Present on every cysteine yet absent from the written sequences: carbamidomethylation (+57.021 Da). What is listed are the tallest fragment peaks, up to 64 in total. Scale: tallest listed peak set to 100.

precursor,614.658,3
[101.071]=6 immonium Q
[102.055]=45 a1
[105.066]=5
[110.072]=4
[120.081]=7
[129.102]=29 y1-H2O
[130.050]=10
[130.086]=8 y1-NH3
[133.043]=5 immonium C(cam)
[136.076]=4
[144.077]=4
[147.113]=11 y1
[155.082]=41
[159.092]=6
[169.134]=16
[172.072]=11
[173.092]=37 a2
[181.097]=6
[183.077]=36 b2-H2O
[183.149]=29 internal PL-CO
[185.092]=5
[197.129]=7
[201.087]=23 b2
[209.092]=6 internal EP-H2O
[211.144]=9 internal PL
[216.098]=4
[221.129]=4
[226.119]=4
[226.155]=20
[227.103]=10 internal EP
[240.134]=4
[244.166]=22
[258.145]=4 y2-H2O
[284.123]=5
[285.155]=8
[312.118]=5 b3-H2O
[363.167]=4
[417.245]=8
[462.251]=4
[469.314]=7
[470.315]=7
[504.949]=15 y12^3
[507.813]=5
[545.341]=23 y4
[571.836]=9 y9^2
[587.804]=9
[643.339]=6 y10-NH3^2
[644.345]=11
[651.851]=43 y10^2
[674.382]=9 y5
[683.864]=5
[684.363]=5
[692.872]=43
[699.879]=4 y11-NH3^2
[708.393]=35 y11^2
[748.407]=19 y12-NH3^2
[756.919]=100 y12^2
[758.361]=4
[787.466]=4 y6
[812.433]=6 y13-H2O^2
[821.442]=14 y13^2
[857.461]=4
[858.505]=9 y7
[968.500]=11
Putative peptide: EAEPLCQRALEIREK (confidence 99%)
Formula: C77H132N24O26S | Monoisotopic mass: 1840.9465 Da | Backbone bonds with an ion: 10 of 14 | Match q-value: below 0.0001 | Neutral mass: 1840.952 Da

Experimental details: The biological material was derived from Mus musculus. Experimental condition: fraction: SAX fraction pH 11. Protein cleavage by trypsin. Fragmentation: HCD.